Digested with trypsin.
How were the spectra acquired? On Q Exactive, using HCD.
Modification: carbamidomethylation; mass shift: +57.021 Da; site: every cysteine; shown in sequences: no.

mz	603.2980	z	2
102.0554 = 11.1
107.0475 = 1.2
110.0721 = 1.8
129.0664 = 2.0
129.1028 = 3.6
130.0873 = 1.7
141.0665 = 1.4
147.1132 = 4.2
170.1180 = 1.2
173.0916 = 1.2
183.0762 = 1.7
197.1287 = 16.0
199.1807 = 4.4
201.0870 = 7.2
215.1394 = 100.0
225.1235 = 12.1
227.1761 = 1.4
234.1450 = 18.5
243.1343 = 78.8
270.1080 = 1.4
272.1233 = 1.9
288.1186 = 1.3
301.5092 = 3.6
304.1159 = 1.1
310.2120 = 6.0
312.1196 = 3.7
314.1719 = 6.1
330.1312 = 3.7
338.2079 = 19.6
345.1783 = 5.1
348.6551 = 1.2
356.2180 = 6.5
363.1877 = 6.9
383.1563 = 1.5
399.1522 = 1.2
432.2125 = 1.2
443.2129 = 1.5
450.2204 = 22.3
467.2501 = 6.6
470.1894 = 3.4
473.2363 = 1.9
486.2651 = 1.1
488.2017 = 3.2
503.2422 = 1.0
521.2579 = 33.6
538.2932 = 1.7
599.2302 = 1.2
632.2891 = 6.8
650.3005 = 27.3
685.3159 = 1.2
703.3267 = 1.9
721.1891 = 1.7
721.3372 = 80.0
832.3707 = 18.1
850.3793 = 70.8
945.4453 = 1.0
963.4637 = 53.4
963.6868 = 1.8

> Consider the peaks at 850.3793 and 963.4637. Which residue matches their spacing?
The observed gap, 113.0844, agrees with the residue mass of leucine or isoleucine (L/I), 113.0841.

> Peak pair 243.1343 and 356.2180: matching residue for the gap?
Gap: 113.0837 | Match: leucine or isoleucine (L/I) | Residue mass: 113.0841

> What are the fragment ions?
{"y1 +K": 147.1132, "y2 +S": 234.1450, "y3 +E": 363.1877, "y4 +S": 450.2204, "y5 +A": 521.2579, "y6 +E": 650.3005, "y7 +A": 721.3372, "y8 +E": 850.3793, "y9 +L": 963.4637, "b2 +EL": 243.1343, "b3 +L": 356.2180, "y1-18": 129.1028, "y1-17": 130.0873, "y3-18": 345.1783, "y4-18": 432.2125, "y5-18": 503.2422, "y6-18": 632.2891, "y7-18": 703.3267, "y8-18": 832.3707, "y9-18": 945.4453, "b2-18": 225.1235, "b3-18": 338.2079, "b4-18": 467.2501, "b5-18": 538.2932, "a1": 102.0554, "a2": 215.1394, "int. EA-28": 173.0916, "int. EA-18": 183.0762, "int. LL-28": 199.1807, "int. EA": 201.0870, "int. LL": 227.1761, "int. EAS-18": 270.1080, "int. AEA": 272.1233, "int. EAS": 288.1186, "int. SES": 304.1159, "int. EAE-18": 312.1196, "int. LEA": 314.1719, "int. EAE": 330.1312, "int. LEAE": 443.2129}

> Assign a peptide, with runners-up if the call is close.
{"ELLEAEASESK": "high, 99%"}

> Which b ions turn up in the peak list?
b2 and b3.